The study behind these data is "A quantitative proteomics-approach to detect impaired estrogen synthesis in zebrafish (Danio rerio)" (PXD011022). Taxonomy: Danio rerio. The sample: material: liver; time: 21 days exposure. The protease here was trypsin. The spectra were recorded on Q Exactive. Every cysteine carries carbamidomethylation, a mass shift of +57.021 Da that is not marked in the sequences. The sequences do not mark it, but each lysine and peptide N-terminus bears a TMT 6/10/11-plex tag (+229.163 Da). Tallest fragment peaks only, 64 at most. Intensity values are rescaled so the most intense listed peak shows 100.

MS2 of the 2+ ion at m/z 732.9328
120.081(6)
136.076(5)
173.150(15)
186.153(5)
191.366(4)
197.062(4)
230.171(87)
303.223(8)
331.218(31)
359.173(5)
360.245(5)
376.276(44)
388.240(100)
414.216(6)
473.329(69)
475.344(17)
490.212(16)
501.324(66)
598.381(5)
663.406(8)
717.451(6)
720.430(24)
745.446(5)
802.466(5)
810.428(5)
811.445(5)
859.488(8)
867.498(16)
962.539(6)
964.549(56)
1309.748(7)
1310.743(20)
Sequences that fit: {"TGLPFGGMVK": "99%"}
Modifications: only the fixed ones | Formula: C62[13C]8H115N13[15N]2O16S | Error: -4.5 ppm | Intensity explained: 87% | Cleavages seen: 9 of 9 | Species: Danio rerio | Order not fixed by the main ion series: none
Ions assigned: 376.276 y1 | 475.344 y2 | 663.406 y4 | 720.430 y5 | 867.498 y6 | 964.549 y7 | 331.218 b1 | 388.240 b2 | 501.324 b3 | 598.381 b4 | 745.446 b5 | 802.466 b6 | 859.488 b7 | 303.223 a1 | 360.245 a2 | 473.329 a3 | 717.451 a5 | 359.173 PFGG internal | 490.212 PFGGM internal | 120.081 imm(F) | 230.171 tag ion